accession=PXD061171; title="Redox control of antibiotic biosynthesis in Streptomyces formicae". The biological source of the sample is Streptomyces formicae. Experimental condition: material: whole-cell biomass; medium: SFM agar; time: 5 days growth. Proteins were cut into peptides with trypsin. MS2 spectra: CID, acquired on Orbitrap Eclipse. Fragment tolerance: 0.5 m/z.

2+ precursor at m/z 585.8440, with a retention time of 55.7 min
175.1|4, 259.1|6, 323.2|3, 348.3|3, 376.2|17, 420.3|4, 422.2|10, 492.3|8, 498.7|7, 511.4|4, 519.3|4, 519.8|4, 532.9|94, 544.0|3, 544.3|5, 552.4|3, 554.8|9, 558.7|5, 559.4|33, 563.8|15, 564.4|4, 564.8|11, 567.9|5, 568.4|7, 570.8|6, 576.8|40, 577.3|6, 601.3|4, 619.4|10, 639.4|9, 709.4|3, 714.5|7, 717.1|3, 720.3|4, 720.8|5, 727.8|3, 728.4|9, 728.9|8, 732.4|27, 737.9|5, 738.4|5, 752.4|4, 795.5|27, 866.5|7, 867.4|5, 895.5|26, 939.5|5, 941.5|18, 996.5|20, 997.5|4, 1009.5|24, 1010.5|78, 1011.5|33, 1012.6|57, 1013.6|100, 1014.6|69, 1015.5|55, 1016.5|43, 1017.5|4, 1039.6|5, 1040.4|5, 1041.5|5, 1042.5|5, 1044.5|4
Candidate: (tmtpro)-AGVSLYTR
Reliability: high, 99%
Formula: C46[13C]7H88N12[15N]2O15; Precursor mass error: +0.5 ppm; Explained intensity: 22%; Protein: Exodeoxyribonuclease III (KY5_3375c, A0A291QA82); Protein's organism: Streptomyces formicae; Order not shown by the fragments: none
Assignments: y1 at 175.1; y4 at 552.4; y5 at 639.4; y6 at 738.4; y7 at 795.5; b1 at 376.2; b4 at 619.4; b5 at 732.4; b6 at 895.5; b7 at 996.5; y2-NH3 at 259.1; y3-NH3 at 422.2; y6-H2O at 720.3; b4-H2O at 601.3; b5-H2O at 714.5; a1 at 348.3; precursor-H2O²⁺ at 576.8; b7 13C at 997.5